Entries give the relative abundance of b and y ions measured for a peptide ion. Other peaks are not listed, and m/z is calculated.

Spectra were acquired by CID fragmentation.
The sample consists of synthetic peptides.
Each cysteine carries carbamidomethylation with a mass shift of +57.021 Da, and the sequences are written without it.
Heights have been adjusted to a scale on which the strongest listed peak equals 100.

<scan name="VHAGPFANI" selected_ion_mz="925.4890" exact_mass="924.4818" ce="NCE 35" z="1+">
<mz_values>308.172 317.182 365.193 462.246 464.250 561.303 609.314 618.325 680.352 689.362 794.394 826.421</mz_values>
<intensity_values>6 1 6 2 2 49 28 63 100 90 99 32</intensity_values>
<label>"b3" "y3" "b4" "b5" "y4" "y5" "b6" "y6" "b7" "y7" "b8" "y8"</label>
</scan>

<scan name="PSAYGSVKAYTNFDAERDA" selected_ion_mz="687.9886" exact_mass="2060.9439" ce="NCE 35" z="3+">
<mz_values>256.129 361.183 412.183 419.193 431.227 469.204 476.214 490.226 512.759 519.728 561.263 563.246 601.260 620.304 636.778 662.314 676.290 693.838 700.826 750.360 751.352 786.870 790.409 793.876 822.387 823.358 851.391 861.446 903.918 929.442 937.401 939.437 982.953 986.955 1024.510 1038.449 1125.557 1201.512 1239.600 1272.549</mz_values>
<intensity_values>6 8 2 7 4 3 4 9 3 4 26 9 5 26 7 20 38 1 5 9 18 7 8 18 83 49 4 7 63 6 18 100 60 6 5 10 2 6 1 4</intensity_values>
<label>"b3" "y3" "y7^2+" "b4" "b9^2+" "y8^2+" "b5" "y4" "b10^2+" "y9^2+" "y5" "b6" "y10^2+" "b12^2+" "y11^2+" "b7" "y6" "b13^2+" "y12^2+" "y13^2+" "b14^2+" "b15^2+" "b8" "y14^2+" "y15^2+" "y7" "b16^2+" "b9" "y16^2+" "b17^2+" "y8" "y17^2+" "y18^2+" "b18^2+" "b10" "y9" "b11" "y10" "b12" "y11"</label>
</scan>

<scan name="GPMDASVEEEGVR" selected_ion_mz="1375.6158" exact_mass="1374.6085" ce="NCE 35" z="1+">
<mz_values>460.251 589.294 718.337 817.405 904.437 975.474 1090.501 1201.504 1221.542 1318.594</mz_values>
<intensity_values>5 8 1 1 3 100 11 2 8 2</intensity_values>
<label>"y4" "y5" "y6" "y7" "y8" "y9" "y10" "b12" "y11" "y12"</label>
</scan>

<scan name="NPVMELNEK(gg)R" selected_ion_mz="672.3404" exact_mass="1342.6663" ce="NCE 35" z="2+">
<mz_values>212.103 311.171 417.257 442.212 517.258 546.299 566.793 571.254 585.285 615.319 660.342 684.339 773.426 798.381 902.469 927.424 1033.510 1132.578 1169.562</mz_values>
<intensity_values>4 20 24 14 3 9 32 16 4 100 41 10 38 4 52 8 73 7 9</intensity_values>
<label>"b2" "b3" "y2" "b4" "y7^2+" "y3" "y8^2+" "b5" "b9^2+" "y9^2+" "y4" "b6" "y5" "b7" "y6" "b8" "y7" "y8" "b9"</label>
</scan>

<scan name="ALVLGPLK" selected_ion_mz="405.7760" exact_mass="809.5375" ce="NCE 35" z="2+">
<mz_values>147.113 185.128 284.197 313.715 357.250 370.257 397.281 414.271 454.302 527.355 551.355 626.424 664.439</mz_values>
<intensity_values>2 44 33 13 6 5 35 53 4 51 6 100 4</intensity_values>
<label>"y1" "b2" "b3" "y6^2+" "y3" "y7^2+" "b4" "y4" "b5" "y5" "b6" "y6" "b7"</label>
</scan>

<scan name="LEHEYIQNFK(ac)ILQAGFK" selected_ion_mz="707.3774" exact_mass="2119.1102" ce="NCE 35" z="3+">
<mz_values>294.181 351.203 380.193 388.737 422.240 457.224 473.790 509.235 514.246 547.324 550.298 587.780 604.345 663.382 668.375 672.299 672.833 724.917 729.375 776.466 785.383 785.917 806.448 849.946 885.465 913.441 913.975 946.572 987.510 1027.484 1093.641 1174.553 1207.683 1344.658 1457.742</mz_values>
<intensity_values>9 13 1 4 30 3 16 2 8 25 36 37 20 78 11 7 100 2 53 81 27 26 1 32 24 25 28 46 40 12 7 6 4 2 1</intensity_values>
<label>"y2" "y3" "b3" "y7^2+" "y4" "b7^2+" "y8^2+" "b4" "b8^2+" "y9^2+" "y5" "b9^2+" "y10^2+" "y6" "y11^2+" "b5" "b10^2+" "y12^2+" "b11^2+" "y7" "b6" "b12^2+" "y13^2+" "b13^2+" "b14^2+" "b7" "b15^2+" "y8" "b16^2+" "b8" "y9" "b9" "y10" "b10" "b11"</label>
</scan>

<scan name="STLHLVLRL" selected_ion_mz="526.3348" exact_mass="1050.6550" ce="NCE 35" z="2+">
<mz_values>250.681 288.203 375.753 382.737 401.287 432.295 439.230 460.787 482.819 500.355 552.314 613.440 651.382 750.498 764.466 863.583 920.568</mz_values>
<intensity_values>8 4 34 2 10 15 12 100 7 24 9 27 6 13 3 3 15</intensity_values>
<label>"y4^2+" "y2" "y6^2+" "b7^2+" "y3" "y7^2+" "b4" "b8^2+" "y8^2+" "y4" "b5" "y5" "b6" "y6" "b7" "y7" "b8"</label>
</scan>

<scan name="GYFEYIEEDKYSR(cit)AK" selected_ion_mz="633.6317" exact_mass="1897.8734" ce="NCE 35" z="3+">
<mz_values>221.092 368.160 434.730 462.267 497.203 499.251 563.772 620.314 625.330 660.266 701.846 766.367 773.350 839.902 841.373 902.393</mz_values>
<intensity_values>4 4 2 1 3 2 3 4 3 2 9 29 2 100 21 1</intensity_values>
<label>"b2" "b3" "y7^2+" "y4" "b4" "y8^2+" "y9^2+" "y10^2+" "y5" "b5" "y11^2+" "y12^2+" "b6" "y13^2+" "b13^2+" "b7"</label>
</scan>

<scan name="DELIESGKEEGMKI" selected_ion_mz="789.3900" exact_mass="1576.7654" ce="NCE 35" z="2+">
<mz_values>245.077 260.197 358.161 391.237 446.234 448.259 471.245 489.750 554.271 577.301 594.275 600.288 610.813 659.795 667.355 687.320 706.344 723.843 731.877 744.341 834.439 872.436 891.460 978.492 1001.479 1107.535 1130.521 1187.543 1220.619 1318.583 1333.703 1446.678</mz_values>
<intensity_values>27 10 51 2 2 15 15 3 9 15 1 10 32 8 41 10 15 20 52 5 10 4 32 76 18 100 23 7 32 37 4 2</intensity_values>
<label>"b2" "y2" "b3" "y3" "y8^2+" "y4" "b4" "y9^2+" "y10^2+" "y5" "b11^2+" "b5" "y11^2+" "b12^2+" "y12^2+" "b6" "y6" "b13^2+" "y13^2+" "b7" "y7" "b8" "y8" "y9" "b9" "y10" "b10" "b11" "y11" "b12" "y12" "b13"</label>
</scan>

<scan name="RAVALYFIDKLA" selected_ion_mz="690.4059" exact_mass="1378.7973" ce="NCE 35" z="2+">
<mz_values>327.214 331.234 398.251 411.237 446.261 467.779 511.335 559.345 589.340 645.882 674.398 706.413 821.467 869.477 934.551 1049.578 1177.673</mz_values>
<intensity_values>1 6 3 2 4 2 13 3 4 100 20 2 25 2 46 37 19</intensity_values>
<label>"b3" "y3" "b4" "b7^2+" "y4" "b8^2+" "b5" "y5" "b10^2+" "b11^2+" "b6" "y6" "b7" "y7" "b8" "b9" "b10"</label>
</scan>

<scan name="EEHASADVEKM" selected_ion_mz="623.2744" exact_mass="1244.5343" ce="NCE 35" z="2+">
<mz_values>278.153 396.151 407.196 467.188 494.232 506.264 548.749 554.221 558.753 692.328 740.285 779.360 839.353 850.398 968.396 987.456 1096.491</mz_values>
<intensity_values>29 21 12 21 100 42 33 8 21 21 33 62 33 58 88 12 8</intensity_values>
<label>"y2" "b3" "y3" "b4" "y9^2+" "y4" "b10^2+" "b5" "y10^2+" "y6" "b7" "y7" "b8" "y8" "b9" "y9" "b10"</label>
</scan>